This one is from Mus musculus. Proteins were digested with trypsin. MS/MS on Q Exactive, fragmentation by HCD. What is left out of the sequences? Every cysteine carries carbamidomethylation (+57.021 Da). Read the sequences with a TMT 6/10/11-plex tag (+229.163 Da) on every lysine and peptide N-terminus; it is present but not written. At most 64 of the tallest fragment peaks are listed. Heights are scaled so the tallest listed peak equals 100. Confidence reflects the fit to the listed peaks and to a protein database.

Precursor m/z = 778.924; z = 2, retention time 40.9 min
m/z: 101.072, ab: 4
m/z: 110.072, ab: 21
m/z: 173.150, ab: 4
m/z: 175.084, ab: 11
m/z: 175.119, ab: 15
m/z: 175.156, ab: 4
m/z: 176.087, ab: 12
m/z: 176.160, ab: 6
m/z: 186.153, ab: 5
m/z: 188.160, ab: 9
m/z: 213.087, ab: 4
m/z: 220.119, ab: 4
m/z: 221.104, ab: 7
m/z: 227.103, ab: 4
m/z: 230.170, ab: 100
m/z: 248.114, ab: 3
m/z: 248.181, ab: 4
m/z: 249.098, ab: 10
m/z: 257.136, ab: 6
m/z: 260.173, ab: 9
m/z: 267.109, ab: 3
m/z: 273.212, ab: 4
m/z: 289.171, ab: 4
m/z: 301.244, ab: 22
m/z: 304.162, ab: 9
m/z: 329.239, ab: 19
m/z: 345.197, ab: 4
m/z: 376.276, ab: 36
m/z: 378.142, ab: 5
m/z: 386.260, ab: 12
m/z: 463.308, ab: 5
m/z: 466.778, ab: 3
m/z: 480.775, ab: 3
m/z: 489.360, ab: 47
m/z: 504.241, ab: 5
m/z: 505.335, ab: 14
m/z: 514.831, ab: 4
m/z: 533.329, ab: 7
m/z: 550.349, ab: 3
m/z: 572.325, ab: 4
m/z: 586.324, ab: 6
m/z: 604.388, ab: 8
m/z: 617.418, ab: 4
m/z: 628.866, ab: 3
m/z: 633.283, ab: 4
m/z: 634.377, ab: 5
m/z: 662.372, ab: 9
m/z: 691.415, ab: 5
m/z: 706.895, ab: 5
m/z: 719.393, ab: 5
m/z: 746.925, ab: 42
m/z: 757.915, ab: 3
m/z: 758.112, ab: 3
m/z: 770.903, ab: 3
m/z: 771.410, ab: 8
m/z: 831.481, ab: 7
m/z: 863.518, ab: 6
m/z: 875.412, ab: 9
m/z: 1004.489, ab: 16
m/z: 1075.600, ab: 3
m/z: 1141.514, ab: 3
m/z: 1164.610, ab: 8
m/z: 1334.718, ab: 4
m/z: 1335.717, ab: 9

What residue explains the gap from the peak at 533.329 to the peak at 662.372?
Taking the difference yields 129.043, in agreement with glutamate (E), residue mass 129.043.

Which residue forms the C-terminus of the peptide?
Lysine, symbol K.

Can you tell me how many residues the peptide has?
Residue count: 10.

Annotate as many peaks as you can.
whole tag (230.17) | a(1) (301.24) | b(1) (329.24) | y(1) (376.28) | b(2) (386.26) | y(2) (489.36) | a(3) (505.34) | b(3) (533.33) | y(3) (604.39) | a(4) (634.38) | b(4) (662.37) | y(4) (691.42) | b(5) (719.39) | prec-CH4SO++ (746.93) | y(6)-CH4SO (831.48) | b(8)-CH4SO (1004.49) | y(9)-CH4SO (1164.61)

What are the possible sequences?
#1 VGFEGM(+15.99)SDLK (99%)

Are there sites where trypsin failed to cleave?
No.

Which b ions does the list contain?
b1, b2, b3, b4 and b5.

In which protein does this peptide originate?
E3 ubiquitin-protein ligase MIB1 (Mib1, Q80SY4), residues 207 to 216.

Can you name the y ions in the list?
y1, y2, y3 and y4.